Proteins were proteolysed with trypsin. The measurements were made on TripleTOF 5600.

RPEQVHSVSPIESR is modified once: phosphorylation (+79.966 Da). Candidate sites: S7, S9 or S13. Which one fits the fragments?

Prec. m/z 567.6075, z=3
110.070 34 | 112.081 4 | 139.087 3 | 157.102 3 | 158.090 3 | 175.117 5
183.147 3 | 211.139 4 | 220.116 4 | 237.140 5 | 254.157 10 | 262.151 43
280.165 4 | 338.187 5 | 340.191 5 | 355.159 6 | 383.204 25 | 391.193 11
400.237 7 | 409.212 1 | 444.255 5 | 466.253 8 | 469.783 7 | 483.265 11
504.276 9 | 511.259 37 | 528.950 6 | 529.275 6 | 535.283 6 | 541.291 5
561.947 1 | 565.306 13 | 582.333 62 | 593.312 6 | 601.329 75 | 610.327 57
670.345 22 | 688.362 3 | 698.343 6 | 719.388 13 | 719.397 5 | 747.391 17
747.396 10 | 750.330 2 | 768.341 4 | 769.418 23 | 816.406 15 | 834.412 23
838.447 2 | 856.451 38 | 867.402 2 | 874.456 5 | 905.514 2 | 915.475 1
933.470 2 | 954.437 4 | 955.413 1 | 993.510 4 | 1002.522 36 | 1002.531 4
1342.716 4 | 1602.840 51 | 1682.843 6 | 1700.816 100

It is S9, and not S7, that fits y6 at 768.341, b7 at 834.412 and y7 at 867.402. The signal assigned to y2 at 262.151, y3 at 391.193 and y5 at 601.329 is compatible with S9 and not with S13. Site: S9. Peptide: RPEQVHSVS(ph)PIESR.

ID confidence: 0.99
Fragment ions:
110.070 → H immonium
158.090 → y1-NH3
175.117 → y1
254.157 → b2
262.151 → y2
355.159 → int. PEQ
383.204 → b3
391.193 → y3
483.265 → a4
504.276 → y4
511.259 → b4
582.333 → a5
593.312 → b5-NH3
601.329 → y5
610.327 → b5
670.345 → y6-H3PO4
719.397 → a6
747.391 → b6
750.330 → y6-H2O
768.341 → y6
769.418 → y7-H3PO4
816.406 → b7-H2O
834.412 → b7
856.451 → y8-H3PO4
867.402 → y7
915.475 → b8-H2O
954.437 → y8
993.510 → y9-H3PO4
1002.522 → b9-H3PO4
1700.816 → precursor